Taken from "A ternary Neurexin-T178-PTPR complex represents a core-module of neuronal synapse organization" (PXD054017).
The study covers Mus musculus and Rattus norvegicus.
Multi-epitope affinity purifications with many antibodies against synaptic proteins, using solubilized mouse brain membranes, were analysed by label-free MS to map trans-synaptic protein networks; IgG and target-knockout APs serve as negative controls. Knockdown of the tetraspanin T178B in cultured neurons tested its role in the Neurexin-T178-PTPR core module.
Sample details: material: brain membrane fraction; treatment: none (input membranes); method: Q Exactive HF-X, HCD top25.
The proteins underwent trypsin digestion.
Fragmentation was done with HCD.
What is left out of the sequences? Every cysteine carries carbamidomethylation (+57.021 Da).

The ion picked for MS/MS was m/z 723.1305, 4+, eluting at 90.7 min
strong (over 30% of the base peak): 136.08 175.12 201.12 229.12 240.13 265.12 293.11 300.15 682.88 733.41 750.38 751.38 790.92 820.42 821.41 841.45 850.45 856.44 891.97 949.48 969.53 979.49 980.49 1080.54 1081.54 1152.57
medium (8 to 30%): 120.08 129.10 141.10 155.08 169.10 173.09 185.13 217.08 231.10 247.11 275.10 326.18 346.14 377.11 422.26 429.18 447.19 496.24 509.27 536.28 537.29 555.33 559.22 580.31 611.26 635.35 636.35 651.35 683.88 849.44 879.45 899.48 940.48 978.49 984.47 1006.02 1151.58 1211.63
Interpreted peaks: 175.12 [y(1)] | 201.12 [a(2)] | 229.12 [b(2)] | 240.13 [int(PAA)] | 300.15 [int(ALD)] | 509.27 [int(PAAPTA)] | 555.33 [y(10) 2+] | 682.88 [y(13) 2+] | 733.41 [y(14) 2+] | 790.92 [y(15) 2+] | 841.45 [y(16) 2+] | 879.45 [b(10)] | 891.97 [y(17) 2+] | 940.48 [y(18)-H2O 2+] | 949.48 [y(18) 2+] | 1006.02 [y(19) 2+] | 1211.63 [y(24) 2+]
ID: VEPAAPTAAALDTTDTPGTPAATELVRPR, probability 90%
Formula: C124H205N35O44
Theoretical neutral mass: 2888.4880 Da
Explained intensity: 32%
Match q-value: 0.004
From protein: Spectrin beta chain (Sptbn4, E9PX29)
Species: Mus musculus
Neutral mass: 2888.493 Da
Order not fixed by the main ion series: V1-E2, P3-A5, P6-A10, P17-T19, P20-P28